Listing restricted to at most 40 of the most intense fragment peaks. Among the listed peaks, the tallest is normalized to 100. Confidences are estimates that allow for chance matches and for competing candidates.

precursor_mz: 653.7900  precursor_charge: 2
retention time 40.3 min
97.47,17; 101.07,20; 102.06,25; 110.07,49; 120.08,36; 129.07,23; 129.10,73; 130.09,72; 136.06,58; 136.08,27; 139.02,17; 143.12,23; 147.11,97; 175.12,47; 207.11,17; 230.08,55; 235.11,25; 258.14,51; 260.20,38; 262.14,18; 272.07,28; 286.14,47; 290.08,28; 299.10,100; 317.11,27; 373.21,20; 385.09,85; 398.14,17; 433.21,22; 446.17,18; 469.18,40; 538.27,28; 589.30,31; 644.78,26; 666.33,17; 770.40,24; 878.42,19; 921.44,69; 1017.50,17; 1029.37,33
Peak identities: y1 (147.11), y2 (260.20), y5 (666.33), y8 (1017.50), b2 (290.08), y1-H2O (129.10), y1-NH3 (130.09), b2-H2O (272.07), b8-H2O (1029.37), a1 (102.06), precursor-H2O++ (644.78), imm H (110.07), imm Y (136.08)
Interpretation: Q[Deamidated]C[Carbamidomethyl]VDHYNEIK
Estimated confidence: fair
Neutral mass: 1305.565 Da

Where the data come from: Material from Mus musculus was analysed. Recorded for this sample: genotype: wild type. The protein sample was treated with trypsin for digestion. MS instrument: Q Exactive Plus | fragmentation: HCD.